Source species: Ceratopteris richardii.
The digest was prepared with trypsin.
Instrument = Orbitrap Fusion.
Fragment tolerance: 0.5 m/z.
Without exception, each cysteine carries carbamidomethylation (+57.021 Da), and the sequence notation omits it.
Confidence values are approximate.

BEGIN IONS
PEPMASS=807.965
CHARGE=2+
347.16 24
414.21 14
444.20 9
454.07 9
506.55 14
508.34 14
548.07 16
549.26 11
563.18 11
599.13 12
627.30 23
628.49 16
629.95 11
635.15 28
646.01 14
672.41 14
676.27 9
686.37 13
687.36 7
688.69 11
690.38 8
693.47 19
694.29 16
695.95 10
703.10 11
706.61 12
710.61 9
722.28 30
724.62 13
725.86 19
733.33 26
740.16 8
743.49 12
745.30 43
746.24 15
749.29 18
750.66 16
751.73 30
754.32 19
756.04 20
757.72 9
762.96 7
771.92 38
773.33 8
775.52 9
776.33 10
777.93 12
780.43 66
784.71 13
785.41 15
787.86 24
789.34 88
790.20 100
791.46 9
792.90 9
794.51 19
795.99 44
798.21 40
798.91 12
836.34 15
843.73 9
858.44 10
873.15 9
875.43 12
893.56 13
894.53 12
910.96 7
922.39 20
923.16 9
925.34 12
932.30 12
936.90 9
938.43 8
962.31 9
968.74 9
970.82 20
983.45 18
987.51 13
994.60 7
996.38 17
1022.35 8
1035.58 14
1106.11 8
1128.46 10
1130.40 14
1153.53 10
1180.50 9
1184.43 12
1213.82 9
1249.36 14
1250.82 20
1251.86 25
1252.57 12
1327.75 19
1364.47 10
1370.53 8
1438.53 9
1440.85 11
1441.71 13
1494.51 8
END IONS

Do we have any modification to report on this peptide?
Yes. The peptide carries the following: oxidation on M12.

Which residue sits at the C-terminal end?
R (arginine).

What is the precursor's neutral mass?
From (m/z − 1.00728) × 2 we get 1613.915 Da.

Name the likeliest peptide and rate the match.
- ANPIALLLSSSM(ox)LLR (99%)

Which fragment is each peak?
548.07: y(4)+, 563.18: b(6)-NH3+, 635.15: y(5)+, 676.27: b(7)-NH3+, 693.47: b(7)+, 722.28: y(6)+, 789.34: b(8)-NH3+, 798.91: p-H2O++, 875.43: b(9)-H2O+, 893.56: b(9)+, 922.39: y(8)+, 1035.58: y(9)+, 1327.75: b(13)+, 1440.85: b(14)+

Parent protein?
Isopropylmalate dehydrogenase-like domain-containing protein (KP509_20G066100, A0A8T2SJX8), residues 327 to 341.

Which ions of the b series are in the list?
b7, b9, b13 and b14.

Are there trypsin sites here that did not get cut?
It has none.